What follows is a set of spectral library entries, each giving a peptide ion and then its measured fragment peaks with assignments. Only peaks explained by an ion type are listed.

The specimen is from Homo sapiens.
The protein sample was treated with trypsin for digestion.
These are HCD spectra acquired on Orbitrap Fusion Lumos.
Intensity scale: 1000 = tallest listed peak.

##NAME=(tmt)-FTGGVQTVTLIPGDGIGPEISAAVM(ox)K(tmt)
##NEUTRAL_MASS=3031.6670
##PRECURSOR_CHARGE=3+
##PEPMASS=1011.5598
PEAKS
- 120.080/406 [F immonium]
- 230.170/731 [tag ion]
- 327.131/298 [internal-PGDG]
- 376.278/390 [y1]
- 592.332/428 [b4]
- 629.420/203 [y4-CH4SO]
- 691.398/773 [b5]
- 693.414/216 [y4]
- 700.448/187 [y5-CH4SO]
- 764.453/217 [y5]
- 787.483/309 [y6-CH4SO]
- 819.454/1000 [b6]
- 843.947/436 [y15 2+]
- 851.490/389 [y6]
- 902.483/273 [b7-H2O]
- 920.497/500 [b7]
- 1001.576/173 [b8-H2O]
- 1019.567/471 [b8]
- 1102.607/751 [b9-H2O]
- 1120.616/680 [b9]
- 1183.688/435 [y10-CH4SO]
- 1190.657/281 [y9]
- 1215.684/347 [b10-H2O]
- 1233.698/559 [b10]
- 1247.668/310 [y10]
- 1346.792/442 [b11]
- 1622.888/303 [y15-CH4SO]
- 1686.868/231 [y15]
Confidence in the match: confident

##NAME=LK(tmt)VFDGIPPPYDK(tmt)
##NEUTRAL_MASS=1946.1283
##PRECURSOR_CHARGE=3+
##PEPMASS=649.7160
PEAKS
- 120.081/178 [F immonium]
- 136.075/63 [Y immonium]
- 167.118/44 [internal-PP-CO]
- 195.113/37 [internal-PP]
- 230.170/319 [tag ion]
- 320.125/27 [internal-FDG]
- 376.214/460 [y4 2+]
- 376.276/309 [y1]
- 424.740/1000 [y5 2+]
- 471.350/122 [b2]
- 473.266/384 [y6 2+]
- 491.303/170 [y2]
- 570.417/100 [b3]
- 654.366/210 [y3]
- 717.482/35 [b4]
- 751.419/595 [y4]
- 832.513/214 [b5]
- 848.469/319 [y5]
- 861.534/52 [a6]
- 889.534/491 [b6]
- 945.522/276 [y6]
- 974.622/349 [a7]
- 1002.617/268 [b7]
Confidence in the match: confident

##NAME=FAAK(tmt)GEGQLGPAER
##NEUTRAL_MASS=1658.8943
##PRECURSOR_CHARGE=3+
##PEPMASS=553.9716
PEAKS
- 120.081/886 [F immonium]
- 169.061/46 [internal-GE-H2O]
- 175.119/212 [y1]
- 186.088/93 [internal-GQ]
- 187.071/88 [internal-GE]
- 191.118/453 [a2]
- 219.113/318 [b2]
- 230.171/339 [tag ion]
- 236.630/87 [y4 2+]
- 244.092/38 [internal-GEG]
- 375.199/38 [y3]
- 415.288/56 [internal-K(tmt)G]
- 429.303/241 [internal-AK(tmt)]
- 455.226/82 [y4-NH3]
- 472.252/318 [y4]
- 486.325/89 [internal-AK(tmt)G]
- 500.340/216 [internal-AAK(tmt)]
- 512.248/130 [y5-NH3]
- 529.274/1000 [y5]
- 544.330/103 [internal-K(tmt)GE]
- 557.362/50 [internal-AAK(tmt)G]
- 615.366/162 [internal-AK(tmt)GE]
- 625.332/37 [y6-NH3]
- 642.357/560 [y6]
- 647.408/105 [b4]
- 677.374/64 [y11-NH3 2+]
- 685.884/323 [y11 2+]
- 704.424/38 [b5]
- 712.396/50 [y12-H2O 2+]
- 712.890/55 [y12-NH3 2+]
- 721.402/521 [y12 2+]
- 753.393/57 [y7-NH3]
- 756.920/168 [y13 2+]
- 770.415/114 [y7]
- 805.475/41 [a6]
- 810.410/110 [y8-NH3]
- 827.436/611 [y8]
- 833.472/70 [b6]
- 890.491/59 [b7]
- 956.479/96 [y9]
- 996.478/37 [y10-NH3]
- 1013.499/246 [y10]
- 1018.548/57 [b8]
Confidence in the match: confident

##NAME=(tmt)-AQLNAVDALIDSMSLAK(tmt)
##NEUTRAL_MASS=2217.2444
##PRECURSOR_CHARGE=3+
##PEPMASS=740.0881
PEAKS
- 171.113/85 [internal-AV]
- 201.123/169 [internal-SL]
- 215.103/150 [internal-VD]
- 229.118/159 [internal-ID]
- 230.170/590 [tag ion]
- 286.140/144 [internal-AVD]
- 376.275/985 [y1]
- 399.222/157 [internal-VDAL]
- 429.264/159 [b2]
- 447.312/1000 [y2]
- 542.354/183 [b3]
- 560.396/254 [y3]
- 647.428/689 [y4]
- 656.391/307 [b4]
- 727.430/559 [b5]
- 778.463/198 [y5]
- 865.501/158 [y6]
- 886.488/177 [y15-H2O 2+]
- 941.521/454 [b7]
- 980.526/285 [y7]
- 1012.560/768 [b8]
- 1125.645/367 [b9]
Confidence in the match: confident